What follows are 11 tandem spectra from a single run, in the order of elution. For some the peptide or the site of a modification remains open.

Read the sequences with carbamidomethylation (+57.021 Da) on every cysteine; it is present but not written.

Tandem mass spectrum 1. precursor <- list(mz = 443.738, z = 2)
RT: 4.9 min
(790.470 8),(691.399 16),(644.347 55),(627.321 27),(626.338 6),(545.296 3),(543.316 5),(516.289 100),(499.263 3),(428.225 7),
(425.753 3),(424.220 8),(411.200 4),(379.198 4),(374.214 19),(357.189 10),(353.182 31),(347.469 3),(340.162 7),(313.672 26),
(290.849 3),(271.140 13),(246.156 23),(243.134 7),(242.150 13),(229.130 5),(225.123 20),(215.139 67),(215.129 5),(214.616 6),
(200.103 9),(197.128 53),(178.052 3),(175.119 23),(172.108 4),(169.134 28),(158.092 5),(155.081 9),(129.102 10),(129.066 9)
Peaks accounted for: y1 +R = 175.119 | y2 +A = 246.156 | y3 +Q = 374.214 | y5 +AA = 516.289 | y6 +Q = 644.347 | b2 +EL = 243.134 | y1-NH3 = 158.092 | y2-NH3 = 229.130 | y3-NH3 = 357.189 | y4-NH3 = 428.225 | y4-NH3++ = 214.616 | y5-NH3 = 499.263 | y6-NH3 = 627.321 | b2-H2O = 225.123 | b3-H2O = 353.182 | b4-H2O = 424.220 | a2 = 215.139 | internal QA-CO = 172.108 | internal QA = 200.103 | internal LQ = 242.150 | internal QAA = 271.140
Best candidate: ELQAAQAR
Probability correct: 90%

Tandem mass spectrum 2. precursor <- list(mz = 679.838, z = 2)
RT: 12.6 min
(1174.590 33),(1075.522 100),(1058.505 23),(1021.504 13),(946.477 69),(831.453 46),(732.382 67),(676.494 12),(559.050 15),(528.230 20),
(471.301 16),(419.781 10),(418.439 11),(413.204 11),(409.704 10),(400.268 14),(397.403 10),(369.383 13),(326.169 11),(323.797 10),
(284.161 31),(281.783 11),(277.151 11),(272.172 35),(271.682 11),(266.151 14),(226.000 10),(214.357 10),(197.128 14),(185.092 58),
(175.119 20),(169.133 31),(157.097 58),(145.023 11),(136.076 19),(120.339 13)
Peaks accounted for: y1 +R = 175.119 | y2 +P = 272.172 | y3 +K = 400.268 | y4 +A = 471.301 | y6 +CT = 732.382 | y7 +V = 831.453 | y8 +D = 946.477 | y9 +E = 1075.522 | y10 +V = 1174.590 | b2 +SP = 185.092 | b3 +V = 284.161 | b4 +E = 413.204 | b5 +D = 528.230 | b3-H2O = 266.151 | a2 = 157.097 | internal PV-CO = 169.133 | internal PV = 197.128 | internal PVE = 326.169
Best candidate: SPVEDVCTAKPR
Probability correct: 99%

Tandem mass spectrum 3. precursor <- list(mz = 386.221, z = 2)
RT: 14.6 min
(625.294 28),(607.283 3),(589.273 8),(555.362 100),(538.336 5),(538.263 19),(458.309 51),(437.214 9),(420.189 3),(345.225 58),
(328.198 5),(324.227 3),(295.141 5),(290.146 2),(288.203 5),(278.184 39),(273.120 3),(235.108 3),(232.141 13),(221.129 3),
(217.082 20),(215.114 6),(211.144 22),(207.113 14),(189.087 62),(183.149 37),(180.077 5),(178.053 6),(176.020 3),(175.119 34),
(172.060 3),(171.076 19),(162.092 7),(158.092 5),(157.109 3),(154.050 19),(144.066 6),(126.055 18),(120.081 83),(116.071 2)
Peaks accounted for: y1 +R = 175.119 | y2 +G = 232.141 | y3 +I = 345.225 | y4 +L = 458.309 | y5 +P = 555.362 | y5++ = 278.184 | b2 +SE = 217.082 | y1-H2O = 157.109 | y1-NH3 = 158.092 | y2-NH3 = 215.114 | y3-NH3 = 328.198 | y5-NH3 = 538.336 | a2 = 189.087 | internal PL-CO = 183.149 | internal PL = 211.144 | internal PLI = 324.227
Best candidate: SEPLIGR
Probability correct: 90%

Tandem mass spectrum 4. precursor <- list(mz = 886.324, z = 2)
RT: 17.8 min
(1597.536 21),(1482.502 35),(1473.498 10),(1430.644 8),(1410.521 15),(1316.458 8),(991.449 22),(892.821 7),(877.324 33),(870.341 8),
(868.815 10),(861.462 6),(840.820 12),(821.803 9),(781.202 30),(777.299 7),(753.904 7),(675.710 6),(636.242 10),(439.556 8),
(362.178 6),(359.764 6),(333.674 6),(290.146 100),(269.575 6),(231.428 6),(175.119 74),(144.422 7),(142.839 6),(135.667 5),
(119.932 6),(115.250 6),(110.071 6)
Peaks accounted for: none
Best candidate: unidentified

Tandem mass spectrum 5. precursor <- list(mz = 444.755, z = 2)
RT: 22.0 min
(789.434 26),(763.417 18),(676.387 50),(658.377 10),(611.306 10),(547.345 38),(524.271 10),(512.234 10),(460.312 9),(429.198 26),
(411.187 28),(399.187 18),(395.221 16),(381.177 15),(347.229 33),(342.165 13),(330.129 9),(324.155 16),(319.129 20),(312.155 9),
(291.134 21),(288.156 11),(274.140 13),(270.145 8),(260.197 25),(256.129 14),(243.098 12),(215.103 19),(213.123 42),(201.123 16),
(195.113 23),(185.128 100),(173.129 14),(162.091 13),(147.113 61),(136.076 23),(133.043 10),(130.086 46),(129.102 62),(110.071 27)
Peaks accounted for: y1 +K = 147.113 | y2 +I = 260.197 | y4 +TV = 460.312 | y7 +AEE = 789.434 | y7++ = 395.221 | b4 = 429.198 | y1-H2O = 129.102 | y1-NH3 = 130.086 | b4-H2O = 411.187 | b5-H2O = 512.234 | b6-H2O = 611.306 | internal AEE = 330.129
Best candidate: VAEETVIK
Probability correct: 60%
Next best: VDSEVVLK [10%]
More than one peptide fits the precursor and some of the fragments.

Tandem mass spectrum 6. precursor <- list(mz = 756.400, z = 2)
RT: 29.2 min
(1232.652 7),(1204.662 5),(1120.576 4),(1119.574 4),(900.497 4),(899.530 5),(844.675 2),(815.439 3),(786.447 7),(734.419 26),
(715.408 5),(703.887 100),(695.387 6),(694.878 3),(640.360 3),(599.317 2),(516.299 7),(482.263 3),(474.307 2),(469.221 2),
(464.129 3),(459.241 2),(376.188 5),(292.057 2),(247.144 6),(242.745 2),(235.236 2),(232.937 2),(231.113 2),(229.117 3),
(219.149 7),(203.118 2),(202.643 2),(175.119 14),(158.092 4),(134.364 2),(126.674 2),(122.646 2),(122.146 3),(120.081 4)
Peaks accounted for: none
Best candidate: no confident match

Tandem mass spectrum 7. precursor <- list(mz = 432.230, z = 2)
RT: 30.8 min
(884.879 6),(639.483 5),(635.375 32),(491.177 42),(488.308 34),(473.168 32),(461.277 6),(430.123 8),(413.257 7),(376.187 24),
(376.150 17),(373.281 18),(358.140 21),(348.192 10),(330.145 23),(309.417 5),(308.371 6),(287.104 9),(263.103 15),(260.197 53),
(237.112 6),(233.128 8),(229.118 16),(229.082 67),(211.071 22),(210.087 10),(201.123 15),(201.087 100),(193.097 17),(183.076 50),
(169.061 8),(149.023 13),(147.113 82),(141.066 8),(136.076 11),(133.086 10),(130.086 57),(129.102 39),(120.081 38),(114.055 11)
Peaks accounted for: y1 +K = 147.113 | y2 +L = 260.197 | y3 +I = 373.281 | y4 +D = 488.308 | b3 +YDP = 376.150 | b4 +D = 491.177 | y1-H2O = 129.102 | y1-NH3 = 130.086 | b3-H2O = 358.140 | b4-H2O = 473.168 | immonium Y = 136.076
Best candidate: YDPDILK
Probability correct: 60%

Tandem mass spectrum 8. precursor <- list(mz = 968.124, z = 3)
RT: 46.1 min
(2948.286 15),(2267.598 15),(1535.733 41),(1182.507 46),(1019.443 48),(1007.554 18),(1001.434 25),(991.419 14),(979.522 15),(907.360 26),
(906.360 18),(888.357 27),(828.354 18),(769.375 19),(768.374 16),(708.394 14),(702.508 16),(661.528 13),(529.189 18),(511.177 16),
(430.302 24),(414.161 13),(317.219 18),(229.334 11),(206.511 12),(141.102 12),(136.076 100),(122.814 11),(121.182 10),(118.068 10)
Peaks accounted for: none
Best candidate: unassigned

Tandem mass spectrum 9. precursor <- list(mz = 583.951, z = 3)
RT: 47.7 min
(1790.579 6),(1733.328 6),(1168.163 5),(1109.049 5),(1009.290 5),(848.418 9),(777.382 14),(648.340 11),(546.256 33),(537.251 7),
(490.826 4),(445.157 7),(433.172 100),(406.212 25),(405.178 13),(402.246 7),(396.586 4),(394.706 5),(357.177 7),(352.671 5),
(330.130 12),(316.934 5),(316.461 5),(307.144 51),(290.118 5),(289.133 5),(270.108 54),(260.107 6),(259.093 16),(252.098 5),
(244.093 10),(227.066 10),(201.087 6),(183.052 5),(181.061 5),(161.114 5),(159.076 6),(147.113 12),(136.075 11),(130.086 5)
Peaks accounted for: none
Best candidate: no reliable match

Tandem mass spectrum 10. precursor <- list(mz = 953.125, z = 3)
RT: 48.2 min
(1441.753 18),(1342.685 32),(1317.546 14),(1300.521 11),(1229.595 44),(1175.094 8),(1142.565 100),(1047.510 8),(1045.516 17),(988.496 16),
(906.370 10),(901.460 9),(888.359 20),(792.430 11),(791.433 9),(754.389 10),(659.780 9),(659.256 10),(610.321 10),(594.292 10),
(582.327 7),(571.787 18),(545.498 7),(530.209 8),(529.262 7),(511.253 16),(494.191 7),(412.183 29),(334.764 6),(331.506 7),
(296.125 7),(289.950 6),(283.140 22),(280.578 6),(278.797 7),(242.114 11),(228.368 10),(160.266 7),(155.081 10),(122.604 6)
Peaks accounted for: y6 = 754.389 | y7 +F = 901.460 | y8 +S = 988.496 | y9 +G = 1045.516 | y10 +P = 1142.565 | y10++ = 571.787 | y11 +S = 1229.595 | y12 +L = 1342.685 | y13 +V = 1441.753 | b8 = 906.370 | b12 = 1317.546 | b5-H2O = 530.209 | b6-H2O = 659.256 | b8-H2O = 888.359 | b12-NH3 = 1300.521 | internal PG = 155.081 | internal SPG = 242.114 | internal PGQ = 283.140 | internal PGQE = 412.183 | internal PGQEV = 511.253 | internal PGQEVV = 610.321
Best candidate: ETTDTEQTPGQEVVLSPGSFMSITFR
Probability correct: 90%

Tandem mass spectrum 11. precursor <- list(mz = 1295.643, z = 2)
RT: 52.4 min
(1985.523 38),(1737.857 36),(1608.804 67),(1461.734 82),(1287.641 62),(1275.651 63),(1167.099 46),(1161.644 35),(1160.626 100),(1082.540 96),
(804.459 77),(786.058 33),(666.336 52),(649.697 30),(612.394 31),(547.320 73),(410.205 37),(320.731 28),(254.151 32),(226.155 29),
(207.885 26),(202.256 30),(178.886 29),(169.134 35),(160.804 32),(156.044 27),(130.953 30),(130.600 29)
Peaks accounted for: y5 = 547.320 | y7 +KE = 804.459 | y10 +NLE = 1160.626 | y11 +D = 1275.651 | y12 +W = 1461.734 | y13 +F = 1608.804 | y14 +E = 1737.857 | y20++ = 1167.099 | b4-H2O = 410.205 | internal GPV = 254.151
Best candidate: EQLGPVTQEFWDNLEKETASLR
Probability correct: 90%

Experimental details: The sample was taken from Homo sapiens. Experimental condition: strain: TC-71; material: extracellular vesicles from cell culture medium; health: Ewing sarcoma; medium: IMDM with 10% vesicle-depleted fetal bovine serum; time: 24 h conditioning; extract: RIPA lysate, tryptic digest. Proteins were digested with trypsin. Data were collected on Q Exactive.